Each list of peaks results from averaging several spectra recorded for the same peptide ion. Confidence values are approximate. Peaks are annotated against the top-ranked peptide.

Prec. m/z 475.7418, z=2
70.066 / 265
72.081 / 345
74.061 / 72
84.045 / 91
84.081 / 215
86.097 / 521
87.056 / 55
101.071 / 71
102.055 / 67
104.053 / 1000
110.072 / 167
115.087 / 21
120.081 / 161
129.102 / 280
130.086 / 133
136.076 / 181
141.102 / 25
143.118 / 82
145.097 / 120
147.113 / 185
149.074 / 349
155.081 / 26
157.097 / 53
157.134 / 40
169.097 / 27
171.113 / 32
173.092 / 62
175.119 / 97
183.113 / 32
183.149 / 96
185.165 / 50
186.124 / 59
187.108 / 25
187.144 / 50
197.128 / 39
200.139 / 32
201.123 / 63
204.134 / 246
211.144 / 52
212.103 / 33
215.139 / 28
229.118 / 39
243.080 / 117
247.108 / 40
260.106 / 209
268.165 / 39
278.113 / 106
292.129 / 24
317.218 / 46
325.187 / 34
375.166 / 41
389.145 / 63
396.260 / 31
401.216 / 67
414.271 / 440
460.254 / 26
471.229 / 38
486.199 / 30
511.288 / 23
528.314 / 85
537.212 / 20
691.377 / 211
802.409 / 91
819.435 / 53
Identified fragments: 70.066: immonium P, 84.045: immonium Q-NH3, 84.081: immonium K-NH3, 86.097: immonium L/I, 87.056: immonium N, 101.071: immonium Q, 104.053: immonium M, 129.102: y1-H2O, 130.086: y1-NH3, 136.076: immonium Y, 143.118: LG-CO internal, 147.113: y1, 171.113: LG internal, 183.149: PL-CO internal, 186.124: y2-H2O, 187.108: y2-NH3, 204.134: y2, 211.144: PL internal, 212.103: NP internal, 243.080: b2-NH3, 260.106: b2, 268.165: PLG internal, 278.113: YN internal, 292.129: QY internal, 317.218: y3, 325.187: NPL internal, 375.166: YNP internal, 396.260: y4-H2O, 414.271: y4, 511.288: y5-NH3, 528.314: y5, 537.212: b4, 691.377: y6, 802.409: y7-NH3, 819.435: y7
Candidates:
* MQYNPLGK, probability 99%
Mods: none
Calculated monoisotopic mass: 949.4691 Da
Species: Escherichia coli

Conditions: The sample derives from Escherichia coli. Frag. method: HCD.